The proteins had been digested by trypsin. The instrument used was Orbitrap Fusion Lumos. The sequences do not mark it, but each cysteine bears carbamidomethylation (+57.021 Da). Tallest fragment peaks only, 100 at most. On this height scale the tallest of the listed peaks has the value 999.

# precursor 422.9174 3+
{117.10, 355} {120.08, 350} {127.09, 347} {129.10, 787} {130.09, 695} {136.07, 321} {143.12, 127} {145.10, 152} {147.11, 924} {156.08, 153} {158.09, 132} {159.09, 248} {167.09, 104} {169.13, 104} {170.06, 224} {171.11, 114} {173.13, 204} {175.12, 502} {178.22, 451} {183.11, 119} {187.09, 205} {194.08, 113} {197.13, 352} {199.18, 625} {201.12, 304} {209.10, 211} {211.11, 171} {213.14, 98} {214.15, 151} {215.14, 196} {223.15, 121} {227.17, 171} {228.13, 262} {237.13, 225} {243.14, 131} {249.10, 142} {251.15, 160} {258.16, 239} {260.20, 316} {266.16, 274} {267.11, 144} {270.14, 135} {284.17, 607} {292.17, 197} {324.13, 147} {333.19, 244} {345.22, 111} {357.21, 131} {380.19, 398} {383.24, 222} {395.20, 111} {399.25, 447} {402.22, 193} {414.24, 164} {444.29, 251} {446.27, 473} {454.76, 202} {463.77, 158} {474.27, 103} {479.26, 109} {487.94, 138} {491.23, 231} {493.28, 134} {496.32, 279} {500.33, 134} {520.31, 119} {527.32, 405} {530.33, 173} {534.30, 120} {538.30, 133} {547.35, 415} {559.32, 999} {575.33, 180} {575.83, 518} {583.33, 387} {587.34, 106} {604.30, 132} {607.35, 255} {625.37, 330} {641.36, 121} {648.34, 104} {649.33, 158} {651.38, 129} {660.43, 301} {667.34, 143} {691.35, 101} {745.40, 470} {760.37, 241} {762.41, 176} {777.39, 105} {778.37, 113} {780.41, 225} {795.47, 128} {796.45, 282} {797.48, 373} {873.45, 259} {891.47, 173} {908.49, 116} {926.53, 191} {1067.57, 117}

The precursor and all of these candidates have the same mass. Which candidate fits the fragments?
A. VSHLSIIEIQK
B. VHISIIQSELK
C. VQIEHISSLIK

C. Totals of matched b and y ions: 1 for A, 3 for B and 10 for C.

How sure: 0.99
Marked peaks: 129.10 -> y1-18; 130.09 -> y1-17; 147.11 -> y1; 211.11 -> b2-17; 228.13 -> b2; 260.20 -> y2; 380.19 -> int(IEH); 399.25 -> y7^2; 454.76 -> y8-18^2; 463.77 -> y8^2; 493.28 -> int(IEHI); 520.31 -> y9^2; 547.35 -> y5; 575.33 -> y10-18^2; 575.83 -> y10-17^2; 660.43 -> y6; 797.48 -> y7; 926.53 -> y8